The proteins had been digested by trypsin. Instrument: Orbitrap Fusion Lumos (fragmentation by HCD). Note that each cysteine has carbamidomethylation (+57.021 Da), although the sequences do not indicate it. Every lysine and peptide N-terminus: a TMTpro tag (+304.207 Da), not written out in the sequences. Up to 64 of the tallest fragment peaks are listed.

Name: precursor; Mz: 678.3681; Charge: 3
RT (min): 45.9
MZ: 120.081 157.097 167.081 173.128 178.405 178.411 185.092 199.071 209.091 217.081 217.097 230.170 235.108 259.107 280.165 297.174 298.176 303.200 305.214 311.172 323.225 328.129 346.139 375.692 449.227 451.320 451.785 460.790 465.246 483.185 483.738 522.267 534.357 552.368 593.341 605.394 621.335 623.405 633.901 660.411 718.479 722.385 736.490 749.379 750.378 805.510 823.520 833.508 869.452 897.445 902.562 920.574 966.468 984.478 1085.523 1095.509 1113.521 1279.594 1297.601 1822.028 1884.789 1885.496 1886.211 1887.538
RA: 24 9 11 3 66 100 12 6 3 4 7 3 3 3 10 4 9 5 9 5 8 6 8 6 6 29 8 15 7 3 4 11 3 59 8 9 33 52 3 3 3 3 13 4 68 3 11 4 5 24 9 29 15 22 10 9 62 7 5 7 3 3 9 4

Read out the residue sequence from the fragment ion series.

In neutral form, the 3+ precursor at m/z 678.3681 has a mass of 2032.082 Da.

Beginning at water plus a proton (19.018), read the y ions from the C-terminus:
y1 451.320: +432.302 = K(+304.21)
y2 552.368: +101.048 = T
y3 623.405: +71.037 = A
y4 736.490: +113.085 = L/I
y5 823.520: +87.030 = S
y6 920.574: +97.054 = P
Subtracting the last y ion from MH+: 1112.52 = a gap of unknown composition

b ions, from the N-terminus, starting at a proton (1.007):
b1 465.246: +464.239 = C(+57.02) with the terminal +304.21
b2 522.267: +57.021 = G
b3 621.335: +99.068 = V
b4 750.378: +129.043 = E
b5 897.445: +147.067 = F
b6 984.478: +87.033 = S
b7 1113.521: +129.043 = E
b9 1297.601: +184.080 = maybe P + S; order not shown

Calculated mass 2032.080 Da; matched peptide CGVEFSEPSLATK. The ladders do not distinguish L from I.

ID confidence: almost certain
Fragment ions:
451.320	y1
552.368	y2
623.405	y3
736.490	y4
823.520	y5
920.574	y6
460.790	y6++
465.246	b1
522.267	b2
621.335	b3
750.378	b4
897.445	b5
984.478	b6
1113.521	b7
1297.601	b9
534.357	y2-H2O
605.394	y3-H2O
303.200	y3-H2O++
718.479	y4-H2O
805.510	y5-H2O
902.562	y6-H2O
451.785	y6-H2O++
966.468	b6-H2O
1095.509	b7-H2O
1279.594	b9-H2O
593.341	a3
722.385	a4
869.452	a5
1085.523	a7
157.097	GV internal
167.081	PS-H2O internal
185.092	PS internal
199.071	SE-H2O internal
217.081	SE internal
217.097	FS-H2O internal
235.108	FS internal
280.165	PSL-H2O internal
298.176	PSL internal
120.081	imm. F
305.214	cleaved tag